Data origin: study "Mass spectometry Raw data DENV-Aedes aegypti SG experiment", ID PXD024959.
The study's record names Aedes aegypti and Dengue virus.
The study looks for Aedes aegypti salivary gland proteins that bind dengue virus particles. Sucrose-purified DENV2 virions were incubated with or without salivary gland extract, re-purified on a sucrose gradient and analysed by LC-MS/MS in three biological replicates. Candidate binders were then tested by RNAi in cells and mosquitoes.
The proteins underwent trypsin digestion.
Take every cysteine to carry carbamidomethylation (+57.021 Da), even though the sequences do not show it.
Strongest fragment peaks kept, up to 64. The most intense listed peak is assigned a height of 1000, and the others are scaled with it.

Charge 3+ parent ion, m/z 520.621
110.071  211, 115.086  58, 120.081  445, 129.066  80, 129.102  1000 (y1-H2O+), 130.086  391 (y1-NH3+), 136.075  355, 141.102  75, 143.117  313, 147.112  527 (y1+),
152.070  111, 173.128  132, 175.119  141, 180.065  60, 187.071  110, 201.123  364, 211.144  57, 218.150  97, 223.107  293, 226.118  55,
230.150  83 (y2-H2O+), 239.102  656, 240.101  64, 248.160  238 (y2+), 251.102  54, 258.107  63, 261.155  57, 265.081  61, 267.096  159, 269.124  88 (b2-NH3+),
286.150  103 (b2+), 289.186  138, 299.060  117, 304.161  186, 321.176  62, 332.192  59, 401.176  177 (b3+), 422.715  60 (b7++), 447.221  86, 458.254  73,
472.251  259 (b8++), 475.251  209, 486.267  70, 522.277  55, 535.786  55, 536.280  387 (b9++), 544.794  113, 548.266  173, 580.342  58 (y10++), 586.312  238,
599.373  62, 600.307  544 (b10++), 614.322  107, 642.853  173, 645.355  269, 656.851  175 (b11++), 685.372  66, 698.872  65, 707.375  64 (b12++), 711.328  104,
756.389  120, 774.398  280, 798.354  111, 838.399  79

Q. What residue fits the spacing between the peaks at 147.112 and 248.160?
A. With a residue mass of 101.048, threonine (T) matches the gap of 101.048.

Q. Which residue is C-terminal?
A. Lysine (K)

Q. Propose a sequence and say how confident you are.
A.
1. ERN(+0.98)RVSTVQQLTK [firm]

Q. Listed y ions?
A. y1, y2 and y10.

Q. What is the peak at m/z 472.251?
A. The peak at m/z 472.251 is assigned to b8++, which represents the first 8 residues (ERNRVSTV), charge 2+.

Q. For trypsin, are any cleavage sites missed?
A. missed=2; after R2 and R4.